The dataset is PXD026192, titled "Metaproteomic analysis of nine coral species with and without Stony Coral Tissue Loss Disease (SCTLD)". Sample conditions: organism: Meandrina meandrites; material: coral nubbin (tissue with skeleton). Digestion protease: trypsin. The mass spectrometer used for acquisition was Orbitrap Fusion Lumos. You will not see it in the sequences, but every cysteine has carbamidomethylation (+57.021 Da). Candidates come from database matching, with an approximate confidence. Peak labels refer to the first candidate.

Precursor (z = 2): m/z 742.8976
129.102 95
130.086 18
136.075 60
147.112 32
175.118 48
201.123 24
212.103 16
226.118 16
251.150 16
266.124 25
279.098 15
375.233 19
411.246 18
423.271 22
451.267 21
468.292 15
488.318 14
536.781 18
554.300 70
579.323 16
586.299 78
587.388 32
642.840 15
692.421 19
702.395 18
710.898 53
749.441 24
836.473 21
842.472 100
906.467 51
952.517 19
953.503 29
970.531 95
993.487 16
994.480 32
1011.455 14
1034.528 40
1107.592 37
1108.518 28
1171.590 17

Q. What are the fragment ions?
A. 175.118 y1 | 201.123 b2 | 375.233 y3 | 423.271 a4 | 451.267 b4 | 488.318 y4 | 554.300 y10-64^2 | 579.323 b5 | 586.299 y10^2 | 587.388 y5 | 642.840 y11^2 | 710.898 precursor-64^2 | 842.472 y8-64 | 906.467 y8 | 970.531 y9-64 | 1034.528 y9 | 1107.592 y10-64 | 1171.590 y10

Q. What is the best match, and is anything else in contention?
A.
1. LSIHQGM[Oxidation]DVILSR	firm, 99%

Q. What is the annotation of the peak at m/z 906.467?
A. The annotation at m/z 906.467 is y8, which stands for the last 8 residues (GMDVILSR), charge 1+.